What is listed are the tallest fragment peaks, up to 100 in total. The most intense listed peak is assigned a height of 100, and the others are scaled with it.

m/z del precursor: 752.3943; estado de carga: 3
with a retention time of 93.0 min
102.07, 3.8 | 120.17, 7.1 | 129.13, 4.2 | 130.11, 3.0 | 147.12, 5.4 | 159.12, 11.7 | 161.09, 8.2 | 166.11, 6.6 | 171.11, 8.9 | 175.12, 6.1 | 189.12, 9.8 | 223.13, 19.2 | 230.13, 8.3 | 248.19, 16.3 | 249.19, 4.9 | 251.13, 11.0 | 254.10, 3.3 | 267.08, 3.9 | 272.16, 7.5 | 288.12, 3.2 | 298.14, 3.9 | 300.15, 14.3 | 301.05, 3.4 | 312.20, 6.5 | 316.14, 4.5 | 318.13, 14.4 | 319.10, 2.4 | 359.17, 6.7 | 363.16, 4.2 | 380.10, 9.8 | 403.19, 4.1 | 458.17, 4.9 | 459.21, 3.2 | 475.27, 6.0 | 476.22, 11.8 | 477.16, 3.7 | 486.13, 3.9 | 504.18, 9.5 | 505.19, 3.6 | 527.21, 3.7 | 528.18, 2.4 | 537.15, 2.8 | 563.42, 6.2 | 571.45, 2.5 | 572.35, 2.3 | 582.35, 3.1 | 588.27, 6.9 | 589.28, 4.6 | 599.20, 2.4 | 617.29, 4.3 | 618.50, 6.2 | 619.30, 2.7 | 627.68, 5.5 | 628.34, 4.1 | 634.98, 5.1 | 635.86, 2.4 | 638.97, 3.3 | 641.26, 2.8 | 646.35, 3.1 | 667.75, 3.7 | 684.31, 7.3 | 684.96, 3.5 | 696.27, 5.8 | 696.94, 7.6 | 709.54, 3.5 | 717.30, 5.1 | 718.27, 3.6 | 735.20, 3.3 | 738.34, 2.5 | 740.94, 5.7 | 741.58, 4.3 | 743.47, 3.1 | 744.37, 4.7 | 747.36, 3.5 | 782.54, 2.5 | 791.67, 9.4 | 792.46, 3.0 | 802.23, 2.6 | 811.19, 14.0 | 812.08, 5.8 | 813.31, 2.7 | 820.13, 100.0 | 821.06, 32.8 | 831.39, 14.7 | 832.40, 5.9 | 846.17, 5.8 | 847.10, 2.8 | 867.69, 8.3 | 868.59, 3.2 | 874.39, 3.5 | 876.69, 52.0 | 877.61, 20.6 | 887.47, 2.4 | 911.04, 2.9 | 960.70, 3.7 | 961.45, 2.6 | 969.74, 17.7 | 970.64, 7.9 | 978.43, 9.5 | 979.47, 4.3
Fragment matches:
- y1-18, 129.13
- y1, 147.12
- W immonium, 159.12
- a2, 161.09
- b2-18, 171.11
- b2, 189.12
- y2-18, 230.13
- y2, 248.19
- b3-18, 300.15
- b3, 318.13
- y3, 363.16
- y4 or a4, 476.22
- b4, 504.18
- b4 M+1, 505.19
- b5, 617.29
- y12^2, 740.94
- y13^2, 791.67
- y14^2, 820.13
- y15-18^2, 867.69
- y15^2, 876.69
- y16^2, 969.74
Candidates, best first:
1. TSEWIGTIVEQHREILDTK	near certain
Modified residues: none
Elemental formula: C99H159N27O33
Calculated monoisotopic mass: 2254.1594 Da
Protein: 3 beta-hydroxysteroid dehydrogenase/Delta 5-->4-isomerase type 1 (Hsd3b1, P24815)
Position in protein: 353-371
Taxon: Mus musculus
Neutral mass: 2254.161 Da
Residues whose order the peaks leave open: T1-S2, I8-L16

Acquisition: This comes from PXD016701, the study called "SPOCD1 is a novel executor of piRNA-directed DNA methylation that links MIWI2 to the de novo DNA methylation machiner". The sample was prepared from Mus musculus. Sample conditions: material: foetal testis; time: embryonic day 16.5; genotype: Spocd1 HA-tagged (Spocd1HA/+); treatment: benzonase; extract: anti-HA immunoprecipitation. Digestion of the proteins employed trypsin. How were the spectra acquired? On Orbitrap Fusion Lumos, using HCD. Fragment tolerance: 0.5 m/z.